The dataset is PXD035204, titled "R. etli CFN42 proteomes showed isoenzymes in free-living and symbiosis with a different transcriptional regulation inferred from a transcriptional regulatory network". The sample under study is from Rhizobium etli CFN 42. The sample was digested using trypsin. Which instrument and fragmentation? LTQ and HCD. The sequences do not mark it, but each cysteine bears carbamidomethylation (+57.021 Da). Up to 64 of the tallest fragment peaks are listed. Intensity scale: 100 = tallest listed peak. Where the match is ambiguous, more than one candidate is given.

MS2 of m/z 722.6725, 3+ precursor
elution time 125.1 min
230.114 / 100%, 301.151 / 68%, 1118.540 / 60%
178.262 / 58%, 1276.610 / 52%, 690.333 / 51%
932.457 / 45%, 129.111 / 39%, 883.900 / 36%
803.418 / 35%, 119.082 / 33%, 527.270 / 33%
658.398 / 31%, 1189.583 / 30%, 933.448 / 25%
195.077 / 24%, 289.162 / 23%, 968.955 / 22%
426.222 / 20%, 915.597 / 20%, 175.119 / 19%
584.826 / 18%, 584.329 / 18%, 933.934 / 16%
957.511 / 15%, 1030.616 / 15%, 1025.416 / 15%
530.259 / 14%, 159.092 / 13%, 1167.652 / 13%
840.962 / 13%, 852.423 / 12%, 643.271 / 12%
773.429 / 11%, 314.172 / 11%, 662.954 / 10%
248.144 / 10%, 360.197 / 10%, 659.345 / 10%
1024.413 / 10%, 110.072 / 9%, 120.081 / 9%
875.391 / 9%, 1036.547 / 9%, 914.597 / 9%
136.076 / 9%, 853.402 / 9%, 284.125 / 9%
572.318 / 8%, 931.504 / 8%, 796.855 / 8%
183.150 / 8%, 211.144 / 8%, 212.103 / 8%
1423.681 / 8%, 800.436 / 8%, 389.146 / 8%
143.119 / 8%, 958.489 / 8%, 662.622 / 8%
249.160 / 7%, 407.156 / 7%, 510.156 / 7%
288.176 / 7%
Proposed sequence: TQAVGGDNFSAWEIYTHGGR
How sure: 0.99
Alternative assignments: -
Molecular formula: C95H136N28O31 | Monoisotopic mass: 2164.9926 Da | Precursor mass error: +1.4 ppm | Backbone bonds with an ion: 14 of 19 | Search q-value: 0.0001 | Protein's organism: Rhizobium etli | Observed mass: 2164.996 Da | Residues the ladder does not order: T1-Q2, G5-N8
Assignments: 110.07 immonium H; 120.08 immonium F; 136.08 immonium Y; 159.09 immonium W; 175.12 y1; 212.10 b2-H2O; 230.11 b2; 284.13 b3-NH3; 289.16 y3; 301.15 b3; 426.22 y4; 527.27 y5; 690.33 y6; 803.42 y7; 875.39 y16-NH3^2; 883.90 y16^2; 932.46 y8; 968.96 y18^2; 1118.54 y9; 1189.58 y10; 1276.61 y11; 1423.68 y12